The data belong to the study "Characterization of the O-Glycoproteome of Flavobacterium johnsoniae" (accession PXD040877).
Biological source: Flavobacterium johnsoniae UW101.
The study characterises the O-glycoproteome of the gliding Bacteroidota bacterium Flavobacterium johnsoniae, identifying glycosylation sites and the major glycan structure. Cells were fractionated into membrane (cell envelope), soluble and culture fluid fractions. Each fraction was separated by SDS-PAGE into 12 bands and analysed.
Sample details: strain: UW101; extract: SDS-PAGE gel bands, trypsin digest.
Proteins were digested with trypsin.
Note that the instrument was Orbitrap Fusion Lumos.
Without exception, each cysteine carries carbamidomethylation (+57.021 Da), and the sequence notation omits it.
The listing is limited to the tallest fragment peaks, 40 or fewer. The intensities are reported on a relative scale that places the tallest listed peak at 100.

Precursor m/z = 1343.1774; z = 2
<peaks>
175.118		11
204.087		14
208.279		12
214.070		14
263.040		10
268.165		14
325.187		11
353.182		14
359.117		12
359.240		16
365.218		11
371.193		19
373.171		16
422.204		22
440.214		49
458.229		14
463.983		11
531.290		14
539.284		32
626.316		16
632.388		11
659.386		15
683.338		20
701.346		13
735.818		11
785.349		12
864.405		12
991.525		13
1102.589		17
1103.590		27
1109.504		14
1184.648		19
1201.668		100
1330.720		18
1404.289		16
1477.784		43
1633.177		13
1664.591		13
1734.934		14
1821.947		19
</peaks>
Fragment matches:
  175.12 y1 +R
  359.24 y3 +IA
  531.29 y5 +GD
  659.39 y6 +K
  991.53 y9 +NAF
  1201.67 y11 +PI
  1330.72 y12 +E
  1477.78 y13 +F
  1734.93 y16 +GTV
  1821.95 y17 +S
  371.19 b4
  458.23 b5 +S
  701.35 b8 +VSG
  864.41 b9 +Y
  1109.50 b12 +SGT
  1184.65 y11-NH3
  353.18 b4-H2O
  440.21 b5-H2O
  539.28 b6-H2O
  626.32 b7-H2O
  683.34 b8-H2O
  325.19 int(PIN)
Match: (+26)-LGSSSVSGYSGTVFEPINAFKGDIAR
Confidence: highly likely, 90%
Not ruled out: none in contention
Modifications: an acetaldehyde adduct on the N-terminus; Theoretical neutral mass: 2684.3446 Da; Precursor error: -1.6 ppm; Bond coverage: 14 of 25; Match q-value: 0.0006; From protein: Endonuclease I (Fjoh_4723, A5FAQ0); Residues: 163-188; Organism: Flavobacterium johnsoniae; Order not shown by the fragments: L1-S4, V6-G8, G11-T12, P16-I17, N18-F20, G22-D23, I24-A25